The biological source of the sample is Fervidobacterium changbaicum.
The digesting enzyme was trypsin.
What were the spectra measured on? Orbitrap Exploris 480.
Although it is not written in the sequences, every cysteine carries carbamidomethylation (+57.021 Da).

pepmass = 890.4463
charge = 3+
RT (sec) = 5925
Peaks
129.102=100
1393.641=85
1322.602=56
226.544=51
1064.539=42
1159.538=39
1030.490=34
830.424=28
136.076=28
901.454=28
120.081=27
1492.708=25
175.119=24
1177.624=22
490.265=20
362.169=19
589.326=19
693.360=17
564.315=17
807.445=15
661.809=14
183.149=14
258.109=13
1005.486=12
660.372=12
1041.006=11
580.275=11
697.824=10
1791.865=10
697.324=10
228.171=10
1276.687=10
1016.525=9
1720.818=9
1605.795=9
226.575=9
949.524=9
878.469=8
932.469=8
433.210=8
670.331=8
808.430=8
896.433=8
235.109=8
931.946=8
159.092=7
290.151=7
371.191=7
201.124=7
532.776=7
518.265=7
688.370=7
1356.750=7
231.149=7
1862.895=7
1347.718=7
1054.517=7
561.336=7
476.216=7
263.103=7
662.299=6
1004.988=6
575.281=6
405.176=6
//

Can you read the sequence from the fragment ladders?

The 3+ precursor at m/z 890.4463 corresponds to a neutral mass of 2668.317 Da.

With water plus a proton (19.018) as the starting point, the y ladder from the C-terminus reads:
y1 175.119: +156.101 = R
y(n) 564.315: +389.196 = an unresolved gap
y(n) 693.360: +129.045 = E
y(n) 830.424: +137.064 = H
y(n) 901.454: +71.030 = A
y(n) 1030.490: +129.036 = E
y(n) 1159.538: +129.048 = E
y(n) 1322.602: +163.064 = Y
y(n) 1393.641: +71.039 = A
y(n) 1492.708: +99.067 = V
y(n) 1605.795: +113.087 = L/I
y(n) 1720.818: +115.023 = D
y(n) 1791.865: +71.047 = A
y(n) 1862.895: +71.030 = A
From the last y ion up to MH+: 806.43 = an unresolved gap

b ladder, read from the N-terminal end, beginning with a proton (1.007):
b2 228.171: +227.164 = possibly K + V (order not shown)
b4 490.265: +262.094 = possibly D + F, or M + M (order not shown)
b5 589.326: +99.061 = V
b6 660.372: +71.046 = A
b7 807.445: +147.073 = F
b8 878.469: +71.024 = A
b9 949.524: +71.055 = A
b10 1064.539: +115.015 = D
b11 1177.624: +113.085 = L/I
b12 1276.687: +99.063 = V
b13 1347.718: +71.031 = A

So far the sequence reads <227.164><262.094>VAFAADLVAYEEAHE<389.196>R, with masses in place of the unread parts. Leu and Ile weigh the same, so both are written L.

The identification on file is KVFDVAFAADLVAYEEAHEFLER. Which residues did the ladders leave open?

227.164 = KV (calculated 227.163)
262.094 = FD (calculated 262.095)
389.196 = FLE (calculated 389.195)
The peptide's calculated mass is 2668.317 Da.

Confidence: almost certain
Annotation:
175.119 → y1
564.315 → y4
693.360 → y5
830.424 → y6
901.454 → y7
1030.490 → y8
1159.538 → y9
580.275 → y9^2
1322.602 → y10
661.809 → y10^2
1393.641 → y11
697.324 → y11^2
1492.708 → y12
1605.795 → y13
1720.818 → y14
1791.865 → y15
896.433 → y15^2
1862.895 → y16
931.946 → y16^2
1005.486 → y17^2
1041.006 → y18^2
228.171 → b2
490.265 → b4
589.326 → b5
660.372 → b6
807.445 → b7
878.469 → b8
949.524 → b9
1064.539 → b10
532.776 → b10^2
1177.624 → b11
1276.687 → b12
1347.718 → b13
561.336 → a5
235.109 → int(AY)
258.109 → int(AAD)
263.103 → int(FD)
290.151 → int(AFA)
362.169 → int(VFD)
371.191 → int(AADL)
405.176 → int(FAAD)
433.210 → int(FDVA)
120.081 → immonium F
136.076 → immonium Y
697.824 → y11^2 13C